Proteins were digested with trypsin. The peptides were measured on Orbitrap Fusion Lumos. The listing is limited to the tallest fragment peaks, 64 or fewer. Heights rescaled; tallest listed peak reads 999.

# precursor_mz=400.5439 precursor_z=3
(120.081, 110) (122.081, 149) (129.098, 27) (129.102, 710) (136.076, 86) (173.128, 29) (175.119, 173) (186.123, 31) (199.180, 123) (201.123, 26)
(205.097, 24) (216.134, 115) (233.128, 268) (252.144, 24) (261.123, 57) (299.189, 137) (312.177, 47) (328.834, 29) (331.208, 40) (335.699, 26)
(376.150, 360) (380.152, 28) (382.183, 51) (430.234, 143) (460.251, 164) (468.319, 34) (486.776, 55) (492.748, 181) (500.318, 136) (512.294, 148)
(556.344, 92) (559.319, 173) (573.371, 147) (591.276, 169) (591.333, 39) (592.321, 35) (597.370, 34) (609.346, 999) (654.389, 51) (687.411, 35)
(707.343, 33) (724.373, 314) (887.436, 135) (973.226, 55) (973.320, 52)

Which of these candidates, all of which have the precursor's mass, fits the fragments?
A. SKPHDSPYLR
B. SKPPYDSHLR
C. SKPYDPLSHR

Option C.

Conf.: 0.99
Fragment annotation: 175.12 is y_1; 312.18 is y_2; 512.29 is y_4; 609.35 is y_5; 724.37 is y_6; 887.44 is y_7; 492.75 is y_8++; 328.83 is y_8+++; 216.13 is b_2; 591.28 is b_5; 382.18 is y_3-NH3; 591.33 is y_5-H2O; 592.32 is y_5-NH3; 707.34 is y_6-NH3; 173.13 is internal-LS-CO; 201.12 is internal-LS; 233.13 is internal-PY-CO; 261.12 is internal-PY; 376.15 is internal-PYD; 136.08 is immonium Y